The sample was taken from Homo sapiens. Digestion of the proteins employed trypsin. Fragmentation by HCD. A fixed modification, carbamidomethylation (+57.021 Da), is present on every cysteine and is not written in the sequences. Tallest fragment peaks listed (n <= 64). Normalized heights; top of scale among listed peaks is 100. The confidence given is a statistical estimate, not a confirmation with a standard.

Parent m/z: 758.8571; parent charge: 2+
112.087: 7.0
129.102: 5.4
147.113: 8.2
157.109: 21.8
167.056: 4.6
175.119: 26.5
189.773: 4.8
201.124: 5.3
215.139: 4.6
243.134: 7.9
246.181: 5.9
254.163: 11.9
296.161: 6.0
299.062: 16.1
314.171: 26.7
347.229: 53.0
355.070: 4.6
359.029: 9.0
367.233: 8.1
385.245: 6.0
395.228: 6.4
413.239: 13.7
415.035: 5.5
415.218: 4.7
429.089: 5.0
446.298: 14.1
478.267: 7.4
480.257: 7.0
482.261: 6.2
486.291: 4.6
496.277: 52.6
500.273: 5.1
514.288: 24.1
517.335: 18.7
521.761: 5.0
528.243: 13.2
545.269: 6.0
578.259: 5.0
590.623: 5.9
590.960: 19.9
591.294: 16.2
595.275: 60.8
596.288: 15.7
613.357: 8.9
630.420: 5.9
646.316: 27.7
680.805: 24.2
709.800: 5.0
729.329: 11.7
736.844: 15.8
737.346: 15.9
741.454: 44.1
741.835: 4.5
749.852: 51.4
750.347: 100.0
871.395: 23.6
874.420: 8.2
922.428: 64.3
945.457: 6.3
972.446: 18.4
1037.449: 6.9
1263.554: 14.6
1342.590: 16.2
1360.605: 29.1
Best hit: RPPEDFETPSGER
Chance of being right: 99%
Close rivals: nothing close
Formula: C64H97N19O24
Theoretical neutral mass: 1515.6954 Da
Mass error: +2.8 ppm
Intensity explained: 44%
Cleavages seen: 7 of 12
Organism: Homo sapiens
Observed mass: 1515.700 Da
Ion assignments: 750.35 parent-NH3++; 922.43 y8; 749.85 parent-H2O++; 1360.61 y12; 646.32 y6; 175.12 y1; 680.81 y12++; 871.40 b7; 157.11 y1-H2O; 972.45 b8; 1342.59 b12; 1263.55 y11; 528.24 y5-NH3; 254.16 b2; 480.26 b4; 112.09 immonium R-NH3; 1037.45 y9; 545.27 y5; 578.26 b5-NH3